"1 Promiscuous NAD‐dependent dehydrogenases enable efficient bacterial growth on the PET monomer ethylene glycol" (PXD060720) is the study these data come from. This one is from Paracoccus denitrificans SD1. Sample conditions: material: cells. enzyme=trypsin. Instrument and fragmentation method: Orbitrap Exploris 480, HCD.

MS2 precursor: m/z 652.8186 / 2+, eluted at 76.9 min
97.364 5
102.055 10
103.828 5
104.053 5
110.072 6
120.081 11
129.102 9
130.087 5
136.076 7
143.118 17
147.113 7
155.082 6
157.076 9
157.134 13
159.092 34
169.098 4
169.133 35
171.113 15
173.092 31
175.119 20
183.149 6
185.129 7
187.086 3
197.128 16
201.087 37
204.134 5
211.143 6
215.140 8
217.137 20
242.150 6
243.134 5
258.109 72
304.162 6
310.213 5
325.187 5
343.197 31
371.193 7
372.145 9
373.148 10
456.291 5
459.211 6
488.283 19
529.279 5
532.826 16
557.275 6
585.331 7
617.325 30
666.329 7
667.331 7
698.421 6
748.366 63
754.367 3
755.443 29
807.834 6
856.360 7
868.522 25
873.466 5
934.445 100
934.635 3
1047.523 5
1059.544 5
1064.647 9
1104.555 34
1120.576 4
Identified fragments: 175.119 -> y1, 304.162 -> y2, 488.283 -> y4, 617.325 -> y5, 748.366 -> y6, 934.445 -> y7, 1047.523 -> y8, 1104.555 -> y9, 201.087 -> b2, 258.109 -> b3, 371.193 -> b4, 557.275 -> b5, 459.211 -> y7-NH3 2+, 173.092 -> a2, 343.197 -> a4, 529.279 -> a5, 143.118 -> int. GL-CO, 157.134 -> int. AL-CO, 171.113 -> int. GL, 185.129 -> int. AL, 215.140 -> int. LE-CO, 243.134 -> int. LE, 102.055 -> E immonium, 104.053 -> M immonium, 159.092 -> W immonium
Candidates:
1. AEGLWMEALER | 99%
Mods: none
Explained intensity: 63%
Bonds covered: 8 of 10
Source protein: ABC transporter related protein (Pden_1747, A1B2V0)
Location: 598-608
Stretches of unproven order: A1-E2, A8-L9